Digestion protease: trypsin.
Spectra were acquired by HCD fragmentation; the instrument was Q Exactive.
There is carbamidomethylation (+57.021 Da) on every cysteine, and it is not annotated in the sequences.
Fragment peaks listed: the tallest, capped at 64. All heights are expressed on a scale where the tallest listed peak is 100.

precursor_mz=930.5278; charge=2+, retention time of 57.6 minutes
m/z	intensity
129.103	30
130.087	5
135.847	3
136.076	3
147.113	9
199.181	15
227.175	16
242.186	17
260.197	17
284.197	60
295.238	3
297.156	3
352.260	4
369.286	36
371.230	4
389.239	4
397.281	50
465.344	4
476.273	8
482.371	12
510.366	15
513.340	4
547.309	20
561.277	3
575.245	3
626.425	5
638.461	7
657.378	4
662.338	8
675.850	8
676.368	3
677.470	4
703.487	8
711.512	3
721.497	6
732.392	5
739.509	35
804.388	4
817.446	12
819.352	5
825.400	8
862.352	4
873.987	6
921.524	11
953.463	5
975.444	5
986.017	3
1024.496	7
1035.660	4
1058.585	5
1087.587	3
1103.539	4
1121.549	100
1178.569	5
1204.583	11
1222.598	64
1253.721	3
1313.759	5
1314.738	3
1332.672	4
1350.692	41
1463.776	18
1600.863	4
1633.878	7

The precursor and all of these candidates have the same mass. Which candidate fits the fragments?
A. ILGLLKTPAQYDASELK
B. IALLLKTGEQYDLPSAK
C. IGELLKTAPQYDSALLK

Option A.

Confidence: near certain, 99%
Fragment ions: 147.113 (y1 +K) | 260.197 (y2 +L) | 389.239 (y3 +E) | 476.273 (y4 +S) | 547.309 (y5 +A) | 662.338 (y6 +D) | 825.400 (y7 +Y) | 953.463 (y8 +Q) | 1024.496 (y9 +A) | 1121.549 (y10 +P) | 561.277 (y10(2+)) | 1222.598 (y11 +T) | 1350.692 (y12 +K) | 675.850 (y12(2+)) | 1463.776 (y13 +L) | 732.392 (y13(2+)) | 1633.878 (y15 +GL) | 817.446 (y15(2+)) | 873.987 (y16(2+) +L) | 227.175 (b2 +IL) | 284.197 (b3 +G) | 397.281 (b4 +L) | 510.366 (b5 +L) | 638.461 (b6 +K) | 739.509 (b7 +T) | 1035.660 (b10 +PAQ) | 1313.759 (b12 +YD) | 657.378 (b12(2+)) | 1600.863 (b15 +ASE) | 129.103 (y1-H2O) | 130.087 (y1-NH3) | 242.186 (y2-H2O) | 371.230 (y3-H2O) | 1103.539 (y10-H2O) | 1204.583 (y11-H2O) | 1332.672 (y12-H2O) | 721.497 (b7-H2O) | 199.181 (a2) | 369.286 (a4) | 482.371 (a5) | 711.512 (a7) | 921.524 (parent-H2O(2+)) | 297.156 (internal-PAQ) | 575.245 (internal-PAQYD) | 136.076 (imm(Y))